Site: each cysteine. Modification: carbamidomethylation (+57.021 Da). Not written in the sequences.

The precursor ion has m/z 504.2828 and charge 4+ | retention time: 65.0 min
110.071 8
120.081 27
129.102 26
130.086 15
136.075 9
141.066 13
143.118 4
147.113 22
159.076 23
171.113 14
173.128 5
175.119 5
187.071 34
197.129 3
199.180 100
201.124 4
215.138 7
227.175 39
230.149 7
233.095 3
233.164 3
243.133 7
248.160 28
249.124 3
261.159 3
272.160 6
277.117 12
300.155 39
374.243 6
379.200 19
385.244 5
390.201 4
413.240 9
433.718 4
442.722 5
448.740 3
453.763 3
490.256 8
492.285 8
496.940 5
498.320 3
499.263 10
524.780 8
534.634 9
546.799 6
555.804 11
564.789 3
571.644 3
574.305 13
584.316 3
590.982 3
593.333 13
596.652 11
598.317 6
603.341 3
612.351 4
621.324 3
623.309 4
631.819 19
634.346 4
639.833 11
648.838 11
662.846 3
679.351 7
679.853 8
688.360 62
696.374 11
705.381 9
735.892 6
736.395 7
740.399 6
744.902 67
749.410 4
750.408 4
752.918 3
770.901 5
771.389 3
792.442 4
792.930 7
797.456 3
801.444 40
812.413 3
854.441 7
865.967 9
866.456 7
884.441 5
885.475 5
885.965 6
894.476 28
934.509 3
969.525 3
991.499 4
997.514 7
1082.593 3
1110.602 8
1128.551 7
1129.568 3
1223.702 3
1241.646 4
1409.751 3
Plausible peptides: {"LLGELLLDRHNFTIMTK": "medium, 70%", "LLGELILDRHNFTIMTK": "very low, 30%"}
Observed mass: 2013.102 Da
Peak labels for the leading candidate: imm. H = 110.071, imm. F = 120.081, y_1-H2O = 129.102, y_1-NH3 = 130.086, internal LG-CO = 143.118, y_1 = 147.113, internal GE-CO = 159.076, internal LG = 171.113, internal GE = 187.071, internal TI-H2O = 197.129, a_2 = 199.180, internal TI = 215.138, b_2 = 227.175, y_2-H2O = 230.149, internal MT = 233.095, internal EL = 243.133, y_2 = 248.160, internal FT = 249.124, internal LGE = 300.155, y_3 = 379.200, a_4 = 385.244, b_4 = 413.240, y_4 = 492.285, y_12^3 = 496.940, y_13^3 = 534.634, y_9^2 = 574.305, y_5 = 593.333, y_15^3 = 596.652, y_10-NH3^2 = 623.309, y_10^2 = 631.819, y_16^3 = 634.346, y_11-H2O^2 = 679.351, y_11-NH3^2 = 679.853, y_11^2 = 688.360, y_12-H2O^2 = 735.892, y_12-NH3^2 = 736.395, y_6 = 740.399, y_12^2 = 744.902, b_13-H2O^2 = 752.918, y_13-H2O^2 = 792.442, y_13-NH3^2 = 792.930, y_13^2 = 801.444, y_7 = 854.441, y_14^2 = 865.967, y_15-H2O^2 = 885.475, y_15-NH3^2 = 885.965, y_15^2 = 894.476, b_16^2 = 934.509, y_8 = 991.499

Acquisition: The study's record names Homo sapiens and Mus musculus. Recorded for this sample: strain: C57BL/6; material: cerebellum; genotype: wild type; extract: whole tissue lysate (8 M urea); method: Orbitrap Exploris 480. The protease here was trypsin. The technique used to fragment the peptides was HCD.